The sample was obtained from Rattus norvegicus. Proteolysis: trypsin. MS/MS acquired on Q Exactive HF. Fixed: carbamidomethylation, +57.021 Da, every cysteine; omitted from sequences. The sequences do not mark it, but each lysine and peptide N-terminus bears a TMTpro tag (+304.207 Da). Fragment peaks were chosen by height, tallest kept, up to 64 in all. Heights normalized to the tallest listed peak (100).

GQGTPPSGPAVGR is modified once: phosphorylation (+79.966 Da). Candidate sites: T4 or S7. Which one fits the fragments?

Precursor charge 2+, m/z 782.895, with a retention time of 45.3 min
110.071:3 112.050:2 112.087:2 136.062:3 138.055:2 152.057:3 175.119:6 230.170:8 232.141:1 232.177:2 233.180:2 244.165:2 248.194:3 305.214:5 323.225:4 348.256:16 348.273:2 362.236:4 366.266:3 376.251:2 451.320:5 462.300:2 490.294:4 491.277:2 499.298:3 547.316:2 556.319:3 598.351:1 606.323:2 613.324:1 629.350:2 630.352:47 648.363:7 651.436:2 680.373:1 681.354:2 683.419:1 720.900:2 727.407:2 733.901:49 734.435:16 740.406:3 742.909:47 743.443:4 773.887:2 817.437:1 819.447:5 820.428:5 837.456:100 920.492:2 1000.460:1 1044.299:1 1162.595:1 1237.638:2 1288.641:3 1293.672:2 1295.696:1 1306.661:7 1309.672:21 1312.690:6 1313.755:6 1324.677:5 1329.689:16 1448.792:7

The modification is located at T4, i.e. GQGT[Phospho]PPSGPAVGR. Checked against y8 at 740.406 and y9 at 837.456: T4 fits, no fit for S7.

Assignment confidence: confident, 99%
Annotated peaks: 837.456 (y9); 733.901 (p-H3PO4²⁺); 630.352 (b4-H3PO4); 175.119 (y1); 819.447 (y9-H2O); 820.428 (y9-NH3); 305.214 (whole tag); 362.236 (b1); 490.294 (b2); 499.298 (y5); 740.406 (y8); 556.319 (y6); 773.887 (p-H2O²⁺); 547.316 (b3); 112.087 (Imm-R-NH3); 727.407 (b5-H3PO4); 462.300 (a2); 920.492 (y10-H3PO4); 1000.460 (y10-H2O); 232.141 (y2)